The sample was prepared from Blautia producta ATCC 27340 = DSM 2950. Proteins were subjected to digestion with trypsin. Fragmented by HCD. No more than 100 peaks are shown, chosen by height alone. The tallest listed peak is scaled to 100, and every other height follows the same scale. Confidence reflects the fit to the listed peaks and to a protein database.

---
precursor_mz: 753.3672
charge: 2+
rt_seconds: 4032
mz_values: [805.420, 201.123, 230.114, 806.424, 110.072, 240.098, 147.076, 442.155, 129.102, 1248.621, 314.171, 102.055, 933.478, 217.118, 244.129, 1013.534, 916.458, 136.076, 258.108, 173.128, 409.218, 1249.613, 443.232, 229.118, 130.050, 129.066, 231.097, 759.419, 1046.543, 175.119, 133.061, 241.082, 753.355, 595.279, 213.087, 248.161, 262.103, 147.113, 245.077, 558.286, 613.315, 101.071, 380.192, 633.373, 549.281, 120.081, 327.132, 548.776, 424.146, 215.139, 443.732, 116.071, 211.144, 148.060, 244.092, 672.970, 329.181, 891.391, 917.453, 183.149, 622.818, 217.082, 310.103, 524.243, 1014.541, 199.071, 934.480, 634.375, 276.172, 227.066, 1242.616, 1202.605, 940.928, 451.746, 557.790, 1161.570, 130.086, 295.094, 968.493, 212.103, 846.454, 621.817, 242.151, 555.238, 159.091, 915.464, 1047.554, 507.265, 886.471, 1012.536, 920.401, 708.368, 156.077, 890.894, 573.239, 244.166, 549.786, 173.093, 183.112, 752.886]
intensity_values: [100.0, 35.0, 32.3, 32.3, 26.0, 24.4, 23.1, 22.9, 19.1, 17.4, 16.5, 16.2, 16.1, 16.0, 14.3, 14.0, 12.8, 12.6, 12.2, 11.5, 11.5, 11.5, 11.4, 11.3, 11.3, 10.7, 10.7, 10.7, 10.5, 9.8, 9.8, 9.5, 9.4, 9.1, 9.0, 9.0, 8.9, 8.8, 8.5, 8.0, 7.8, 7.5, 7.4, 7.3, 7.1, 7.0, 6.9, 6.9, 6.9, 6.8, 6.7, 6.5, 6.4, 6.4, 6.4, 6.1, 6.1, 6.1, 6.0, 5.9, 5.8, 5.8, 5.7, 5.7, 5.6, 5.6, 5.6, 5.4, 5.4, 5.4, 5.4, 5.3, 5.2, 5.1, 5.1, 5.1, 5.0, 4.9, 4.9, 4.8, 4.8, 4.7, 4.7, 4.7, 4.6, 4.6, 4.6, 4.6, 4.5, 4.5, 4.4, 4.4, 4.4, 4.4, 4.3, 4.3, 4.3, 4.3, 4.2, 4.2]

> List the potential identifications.
#1 EQSDLQPIADAYR | 99%

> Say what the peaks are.
175.119 = y1 +R | 409.218 = y3 +AY | 524.243 = y4 +D | 595.279 = y5 +A | 708.368 = y6 +I | 805.420 = y7 +P | 933.478 = y8 +Q | 1046.543 = y9 +L | 1161.570 = y10 +D | 1248.621 = y11 +S | 258.108 = b2 +EQ | 573.239 = b5 +SDL | 915.464 = y8-H2O | 916.458 = y8-NH3 | 240.098 = b2-H2O | 241.082 = b2-NH3 | 327.132 = b3-H2O | 442.155 = b4-H2O | 555.238 = b5-H2O | 102.055 = a1 | 230.114 = a2 | 101.071 = imm. Q | 136.076 = imm. Y | 806.424 = y7+i | 917.453 = y8-NH3+i | 934.480 = y8+i | 1047.554 = y9+i